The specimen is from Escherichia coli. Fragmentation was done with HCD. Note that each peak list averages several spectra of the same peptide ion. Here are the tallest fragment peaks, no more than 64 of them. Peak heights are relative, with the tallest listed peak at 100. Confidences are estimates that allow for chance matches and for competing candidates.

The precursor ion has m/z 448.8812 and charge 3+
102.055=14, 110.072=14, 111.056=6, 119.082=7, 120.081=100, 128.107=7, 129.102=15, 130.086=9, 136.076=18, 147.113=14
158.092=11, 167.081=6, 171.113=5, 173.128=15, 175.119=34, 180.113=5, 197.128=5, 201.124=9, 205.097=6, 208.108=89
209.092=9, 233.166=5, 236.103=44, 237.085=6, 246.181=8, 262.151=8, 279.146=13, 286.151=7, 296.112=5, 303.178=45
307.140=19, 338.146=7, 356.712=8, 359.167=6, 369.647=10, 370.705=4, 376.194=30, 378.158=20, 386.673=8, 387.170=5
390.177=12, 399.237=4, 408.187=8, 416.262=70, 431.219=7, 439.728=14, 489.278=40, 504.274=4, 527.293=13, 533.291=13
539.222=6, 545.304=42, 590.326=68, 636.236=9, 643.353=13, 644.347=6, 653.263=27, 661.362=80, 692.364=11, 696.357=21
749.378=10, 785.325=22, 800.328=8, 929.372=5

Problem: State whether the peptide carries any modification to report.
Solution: Negative.

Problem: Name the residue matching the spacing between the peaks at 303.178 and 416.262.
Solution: A difference of 113.084 is observed; it matches leucine or isoleucine (L/I), residue mass 113.084.

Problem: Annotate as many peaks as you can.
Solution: 102.06 -> imm. E, 110.07 -> imm. H, 120.08 -> imm. F, 158.09 -> y1-NH3, 175.12 -> y1, 286.15 -> y3-NH3, 303.18 -> y3, 338.15 -> b3, 399.24 -> y4-NH3, 416.26 -> y4, 527.29 -> y5-H2O, 539.22 -> b5, 545.30 -> y5, 636.24 -> b6-NH3, 653.26 -> b6, 692.36 -> y6, 800.33 -> b7, 929.37 -> b8

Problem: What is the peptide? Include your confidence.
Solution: AEHSNNFELGAR
Chance of being right: 99%
Other possibilities: -

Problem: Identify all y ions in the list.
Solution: y1, y3, y4, y5 and y6.